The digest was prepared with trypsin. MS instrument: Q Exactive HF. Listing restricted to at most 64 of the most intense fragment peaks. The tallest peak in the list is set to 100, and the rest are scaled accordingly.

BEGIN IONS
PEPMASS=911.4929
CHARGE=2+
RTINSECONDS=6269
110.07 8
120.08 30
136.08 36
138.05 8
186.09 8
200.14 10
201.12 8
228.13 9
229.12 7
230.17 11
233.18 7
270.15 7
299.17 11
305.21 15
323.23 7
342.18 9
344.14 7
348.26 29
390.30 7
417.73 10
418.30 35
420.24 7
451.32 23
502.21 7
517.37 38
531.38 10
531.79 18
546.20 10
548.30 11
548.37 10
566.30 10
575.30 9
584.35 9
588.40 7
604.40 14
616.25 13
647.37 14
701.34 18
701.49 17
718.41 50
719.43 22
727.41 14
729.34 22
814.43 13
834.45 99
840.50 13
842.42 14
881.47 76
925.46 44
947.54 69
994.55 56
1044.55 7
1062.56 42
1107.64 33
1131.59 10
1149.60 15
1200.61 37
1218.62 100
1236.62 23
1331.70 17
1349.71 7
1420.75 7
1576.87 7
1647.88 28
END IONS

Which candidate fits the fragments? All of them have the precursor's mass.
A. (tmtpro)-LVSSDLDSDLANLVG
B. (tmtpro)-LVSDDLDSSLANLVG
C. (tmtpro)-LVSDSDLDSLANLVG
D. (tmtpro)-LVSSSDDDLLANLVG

B fits best. Matched ions (b and y): 7 for A, 12 for B, 9 for C and 7 for D.

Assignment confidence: high
Labelled peaks:
int. LAN: 299.17
cleaved tag: 305.21
int. DDL: 344.14
a1+: 390.30
b1+: 418.30
b2+: 517.37
b3+: 604.40
b4+: 719.43
b5+: 834.45
b6+: 947.54
b7-H2O+: 1044.55
b7+: 1062.56
b8-H2O+: 1131.59
b8+: 1149.60
b9-H2O+: 1218.62
b9+: 1236.62
b10-H2O+: 1331.70
b10+: 1349.71
b11+: 1420.75
b13+: 1647.88